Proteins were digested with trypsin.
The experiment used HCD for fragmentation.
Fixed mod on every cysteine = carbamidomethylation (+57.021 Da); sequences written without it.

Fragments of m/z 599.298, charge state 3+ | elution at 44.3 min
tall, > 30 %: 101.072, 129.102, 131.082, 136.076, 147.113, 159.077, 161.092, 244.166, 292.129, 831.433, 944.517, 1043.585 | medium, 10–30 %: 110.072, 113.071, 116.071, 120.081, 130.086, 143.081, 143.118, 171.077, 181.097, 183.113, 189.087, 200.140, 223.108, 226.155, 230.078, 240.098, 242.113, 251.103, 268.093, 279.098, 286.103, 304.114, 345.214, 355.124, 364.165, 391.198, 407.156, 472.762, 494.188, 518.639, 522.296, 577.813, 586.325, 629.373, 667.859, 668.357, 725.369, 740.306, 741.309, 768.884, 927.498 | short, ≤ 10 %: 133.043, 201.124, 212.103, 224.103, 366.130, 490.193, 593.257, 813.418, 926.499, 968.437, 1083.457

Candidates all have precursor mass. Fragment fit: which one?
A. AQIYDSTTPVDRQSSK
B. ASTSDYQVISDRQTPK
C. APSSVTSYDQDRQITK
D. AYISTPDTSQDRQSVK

Selected: B, ASTSDYQVISDRQTPK. Matches among the b and y ions: 2 for A, 14 for B, 1 for C and 1 for D.

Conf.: confident
Ions assigned: 101.072 [imm. Q], 129.102 [y(1)-H2O], 130.086 [y(1)-NH3], 131.082 [a(2)], 136.076 [imm. Y], 147.113 [y(1)], 159.077 [b(2)], 161.092 [ST-CO internal], 171.077 [ST-H2O internal], 183.113 [IS-H2O internal], 189.087 [ST internal], 201.124 [IS internal], 226.155 [y(2)-H2O], 242.113 [b(3)-H2O], 244.166 [y(2)], 251.103 [DY-CO internal], 279.098 [DY internal], 286.103 [TSD-H2O internal], 292.129 [YQ internal], 304.114 [TSD internal], 345.214 [y(3)], 366.130 [SDY internal], 391.198 [YQV internal], 407.156 [DYQ internal], 472.762 [y(8)++], 494.188 [SDYQ internal], 522.296 [y(9)++], 577.813 [y(10)-NH3++], 586.325 [y(10)++], 629.373 [y(5)], 667.859 [y(11)++], 668.357 [y(11)++ isotope], 725.369 [y(12)++], 768.884 [y(13)++], 813.418 [y(7)-H2O], 831.433 [y(7)], 926.499 [y(8)-H2O], 927.498 [y(8)-NH3], 944.517 [y(8)], 1043.585 [y(9)]